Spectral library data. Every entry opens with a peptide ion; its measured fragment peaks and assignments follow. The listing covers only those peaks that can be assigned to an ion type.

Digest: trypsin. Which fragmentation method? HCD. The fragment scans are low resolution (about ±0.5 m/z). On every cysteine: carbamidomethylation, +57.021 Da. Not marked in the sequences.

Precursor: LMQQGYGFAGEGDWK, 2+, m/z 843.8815
373.31 462 b(3)
691.32 460 y(6)
721.44 444 b(6)
762.53 671 y(7)
909.54 473 y(8)
966.55 719 y(9)
1129.73 611 y(10)
1186.74 999 y(11)
1187.59 711 y(11) 13C
P(correct): 99%